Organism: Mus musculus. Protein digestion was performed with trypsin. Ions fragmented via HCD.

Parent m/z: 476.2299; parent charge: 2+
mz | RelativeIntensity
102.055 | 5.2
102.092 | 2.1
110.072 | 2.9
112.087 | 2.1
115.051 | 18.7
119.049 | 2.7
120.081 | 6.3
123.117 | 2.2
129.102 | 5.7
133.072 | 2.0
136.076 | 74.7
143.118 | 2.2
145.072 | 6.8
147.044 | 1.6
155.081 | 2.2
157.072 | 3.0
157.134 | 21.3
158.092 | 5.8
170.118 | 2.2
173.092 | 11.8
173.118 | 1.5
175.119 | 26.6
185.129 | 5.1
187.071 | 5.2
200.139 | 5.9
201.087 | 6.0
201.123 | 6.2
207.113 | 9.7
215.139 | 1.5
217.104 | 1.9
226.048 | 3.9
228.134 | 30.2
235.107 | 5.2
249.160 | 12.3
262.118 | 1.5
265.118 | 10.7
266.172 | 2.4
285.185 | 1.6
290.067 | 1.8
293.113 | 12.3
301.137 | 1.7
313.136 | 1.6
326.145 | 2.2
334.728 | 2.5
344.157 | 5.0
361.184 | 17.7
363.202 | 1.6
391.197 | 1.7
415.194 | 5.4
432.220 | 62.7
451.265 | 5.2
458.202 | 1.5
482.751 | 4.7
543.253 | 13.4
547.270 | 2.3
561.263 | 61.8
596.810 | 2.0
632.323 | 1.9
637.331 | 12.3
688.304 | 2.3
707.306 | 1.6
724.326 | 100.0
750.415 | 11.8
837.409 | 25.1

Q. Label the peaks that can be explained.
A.
102.055	imm E
112.087	imm R-NH3
115.051	b1
136.076	imm Y
158.092	y1-NH3
173.092	int(EA-CO)
175.119	y1
187.071	int(GE)
200.139	a2
201.087	int(EA)
228.134	b2
265.118	int(YE-CO)
293.113	int(YE)
344.157	y3-NH3
361.184	y3
363.202	a3
391.197	b3
415.194	y4-NH3
432.220	y4
543.253	y5-H2O
561.263	y5
707.306	y6-NH3
724.326	y6
837.409	y7

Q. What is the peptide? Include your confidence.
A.
1. (+43.01)-ALYEAGER (prob. 90%)

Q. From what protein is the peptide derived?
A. Annexin A1 (Anxa1, P10107), residues 205 to 212.

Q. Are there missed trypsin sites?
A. No.